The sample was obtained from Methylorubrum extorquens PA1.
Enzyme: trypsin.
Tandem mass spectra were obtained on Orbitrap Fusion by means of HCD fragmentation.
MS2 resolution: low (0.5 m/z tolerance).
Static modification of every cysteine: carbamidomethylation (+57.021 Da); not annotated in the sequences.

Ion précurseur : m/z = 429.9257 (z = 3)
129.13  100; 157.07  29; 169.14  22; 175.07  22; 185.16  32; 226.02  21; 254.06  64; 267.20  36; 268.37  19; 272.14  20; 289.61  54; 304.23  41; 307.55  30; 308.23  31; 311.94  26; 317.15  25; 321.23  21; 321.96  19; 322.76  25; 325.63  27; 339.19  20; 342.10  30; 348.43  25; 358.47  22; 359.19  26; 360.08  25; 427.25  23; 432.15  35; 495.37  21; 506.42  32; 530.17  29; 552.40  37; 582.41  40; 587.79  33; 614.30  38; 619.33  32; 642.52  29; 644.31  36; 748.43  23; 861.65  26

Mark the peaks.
[(129.13, "y1-H2O"), (254.06, "y5(2+)"), (552.40, "y10(2+)"), (587.79, "y11(2+)"), (185.16, "b2"), (619.33, "y6"), (506.42, "y5"), (157.07, "a2"), (861.65, "y8"), (427.25, "b4"), (748.43, "y7"), (495.37, "y9(2+)")]

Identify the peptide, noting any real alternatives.
LANKLELGSSKK, firm

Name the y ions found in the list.
y5, y6, y7, y8, y9, y10 and y11.

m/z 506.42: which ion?
mz=506.42; ion=y5; description=the last 5 residues (GSSKK), charge 1+

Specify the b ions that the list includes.
b2 and b4.

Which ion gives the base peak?
m/z 129.13, ion y1-H2O, the last residue (K), charge 1+ after loss of water.